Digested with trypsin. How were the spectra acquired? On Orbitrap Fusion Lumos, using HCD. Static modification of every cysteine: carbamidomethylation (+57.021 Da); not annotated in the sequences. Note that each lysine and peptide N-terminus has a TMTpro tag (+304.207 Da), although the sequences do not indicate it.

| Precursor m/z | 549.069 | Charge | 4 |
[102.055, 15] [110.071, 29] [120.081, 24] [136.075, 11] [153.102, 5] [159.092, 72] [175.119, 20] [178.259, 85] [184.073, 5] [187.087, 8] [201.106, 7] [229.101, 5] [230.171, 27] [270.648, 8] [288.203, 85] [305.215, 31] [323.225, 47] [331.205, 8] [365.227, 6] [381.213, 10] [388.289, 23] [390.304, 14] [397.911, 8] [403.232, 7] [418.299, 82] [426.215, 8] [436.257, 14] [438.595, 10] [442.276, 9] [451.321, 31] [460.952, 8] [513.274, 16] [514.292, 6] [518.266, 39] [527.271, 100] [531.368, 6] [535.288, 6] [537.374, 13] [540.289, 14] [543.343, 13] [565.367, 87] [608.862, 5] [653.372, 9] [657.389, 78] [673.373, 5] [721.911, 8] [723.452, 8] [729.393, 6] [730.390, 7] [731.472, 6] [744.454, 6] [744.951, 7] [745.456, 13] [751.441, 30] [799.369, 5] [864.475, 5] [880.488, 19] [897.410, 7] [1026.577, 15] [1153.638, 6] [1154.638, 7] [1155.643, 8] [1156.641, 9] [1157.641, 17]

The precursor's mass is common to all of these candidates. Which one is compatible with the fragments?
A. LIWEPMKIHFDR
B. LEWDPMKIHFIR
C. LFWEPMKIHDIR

Candidate C. Matched b and y fragment ions: 2 for A, 3 for B and 15 for C.

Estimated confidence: 99%
Peak assignments:
* 565.367 = b2
* 288.203 = y2
* 418.299 = b1
* 657.389 = y8²⁺
* 159.092 = imm. W
* 305.215 = cleaved tag
* 751.441 = b3
* 110.071 = imm. H
* 120.081 = imm. F
* 175.119 = y1
* 880.488 = b4
* 102.055 = imm. E
* 1026.577 = int(PMKIHD)
* 540.289 = y4
* 390.304 = a1
* 537.374 = a2
* 543.343 = y6²⁺
* 438.595 = y8³⁺
* 653.372 = y5
* 721.911 = y9²⁺
* 270.648 = y4²⁺
* 723.452 = a3
* 201.106 = int(PM-CO)
* 403.232 = y3
* 608.862 = y7²⁺
* 229.101 = int(PM)